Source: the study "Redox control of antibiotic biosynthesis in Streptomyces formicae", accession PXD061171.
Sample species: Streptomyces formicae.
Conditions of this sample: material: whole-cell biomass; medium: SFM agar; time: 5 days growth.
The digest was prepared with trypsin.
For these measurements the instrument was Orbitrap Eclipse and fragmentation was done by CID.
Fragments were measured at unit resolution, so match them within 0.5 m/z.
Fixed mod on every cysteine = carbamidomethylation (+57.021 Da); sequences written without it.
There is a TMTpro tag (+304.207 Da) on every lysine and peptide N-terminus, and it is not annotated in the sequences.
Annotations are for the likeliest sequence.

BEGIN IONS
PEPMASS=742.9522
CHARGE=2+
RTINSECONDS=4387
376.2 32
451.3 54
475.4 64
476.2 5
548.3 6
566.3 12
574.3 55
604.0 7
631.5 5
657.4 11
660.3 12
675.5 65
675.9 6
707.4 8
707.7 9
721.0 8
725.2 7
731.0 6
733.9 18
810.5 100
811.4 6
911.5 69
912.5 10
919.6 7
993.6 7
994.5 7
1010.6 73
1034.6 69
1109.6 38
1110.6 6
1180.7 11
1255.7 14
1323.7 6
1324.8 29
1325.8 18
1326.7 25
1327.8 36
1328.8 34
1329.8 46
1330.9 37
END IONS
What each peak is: 451.3 y1; 566.3 y2; 810.5 y4; 911.5 y5; 1010.6 y6; 1109.6 y7; 376.2 b1; 475.4 b2; 574.3 b3; 675.5 b4; 919.6 b6; 1034.6 b7; 548.3 y2-H2O; 993.6 y6-NH3; 657.4 b4-H2O; 733.9 p-H2O++; 476.2 b2 isotope; 811.4 y4 isotope; 912.5 y5 isotope; 1110.6 y7 isotope
Leading candidate: AVVTPFDK
ID confidence: 99%
PTMs: only the fixed ones; Monoisotopic mass: 1483.8896 Da; Precursor error: +0.2 ppm; Share of listed intensity explained: 68%; Bonds covered: 6 of 7; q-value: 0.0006; Protein match: Ribosome-recycling factor (frr, A0A291QH91); Protein positions: 65-72; Organism: Streptomyces formicae; Precursor neutral mass: 1483.890 Da; Peptide ends: one end was not made by the enzyme